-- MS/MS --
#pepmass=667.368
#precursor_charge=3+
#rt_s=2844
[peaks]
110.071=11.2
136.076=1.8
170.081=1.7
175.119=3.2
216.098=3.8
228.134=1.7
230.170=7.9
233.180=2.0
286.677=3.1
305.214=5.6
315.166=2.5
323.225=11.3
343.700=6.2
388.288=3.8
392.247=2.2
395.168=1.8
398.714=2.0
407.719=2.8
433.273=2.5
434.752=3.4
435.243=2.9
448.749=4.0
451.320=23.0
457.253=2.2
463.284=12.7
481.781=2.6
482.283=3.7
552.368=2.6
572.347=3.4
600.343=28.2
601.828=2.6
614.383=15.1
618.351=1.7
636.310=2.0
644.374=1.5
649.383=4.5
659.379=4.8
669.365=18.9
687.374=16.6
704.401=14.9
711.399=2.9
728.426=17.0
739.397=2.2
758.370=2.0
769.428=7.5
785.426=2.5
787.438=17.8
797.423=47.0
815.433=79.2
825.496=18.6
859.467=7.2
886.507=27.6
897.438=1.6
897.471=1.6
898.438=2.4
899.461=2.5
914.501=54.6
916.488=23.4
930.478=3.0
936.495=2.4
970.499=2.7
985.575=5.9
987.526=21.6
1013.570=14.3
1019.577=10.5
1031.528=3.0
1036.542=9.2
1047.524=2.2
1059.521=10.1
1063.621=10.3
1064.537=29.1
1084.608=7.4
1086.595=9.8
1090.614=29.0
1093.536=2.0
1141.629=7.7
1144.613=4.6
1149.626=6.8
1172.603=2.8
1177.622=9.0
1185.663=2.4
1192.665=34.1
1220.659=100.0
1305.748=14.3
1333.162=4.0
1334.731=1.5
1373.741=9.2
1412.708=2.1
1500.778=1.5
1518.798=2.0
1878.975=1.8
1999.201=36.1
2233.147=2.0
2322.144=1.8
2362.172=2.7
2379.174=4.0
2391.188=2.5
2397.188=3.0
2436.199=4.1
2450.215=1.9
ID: [TMTpro]-SAHSQVVAGMNYK[TMTpro]
How sure: confident
Mods: a TMTpro tag on the N-terminus and a TMTpro tag on K13
Molecular formula: C75[13C]14H144N20[15N]4O25S
Calculated mass: 1999.0806 Da
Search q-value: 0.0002
Observed mass: 1999.082 Da
Order not shown by the fragments: none
What each peak is:
110.071 → imm H
136.076 → imm Y
216.098 → int. SQ
228.134 → int. QV
305.214 → intact tag
315.166 → int. SQV
392.247 → b1
448.749 → b6-H2O++
451.320 → y1
463.284 → b2
572.347 → a3
600.343 → b3
614.383 → y2
659.379 → a4
669.365 → b4-H2O
687.374 → b4
711.399 → y3-NH3
728.426 → y3
787.438 → a5
797.423 → b5-H2O
815.433 → b5
859.467 → y4
886.507 → a6
897.471 → b6-NH3
899.461 → y5-NH3
914.501 → b6
916.488 → y5
970.499 → y6-NH3
985.575 → a7
987.526 → y6
1013.570 → b7
1084.608 → b8
1086.595 → y7
1141.629 → b9
1185.663 → y8

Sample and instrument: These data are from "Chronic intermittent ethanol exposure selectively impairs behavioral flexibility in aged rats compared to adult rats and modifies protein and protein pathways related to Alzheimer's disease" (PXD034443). Sample from Rattus norvegicus. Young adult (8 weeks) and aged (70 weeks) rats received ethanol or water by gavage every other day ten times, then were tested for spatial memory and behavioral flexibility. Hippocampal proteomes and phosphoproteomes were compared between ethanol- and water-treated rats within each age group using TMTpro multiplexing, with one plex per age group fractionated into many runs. The digest was prepared with trypsin. Acquisition instrument: Q Exactive HF.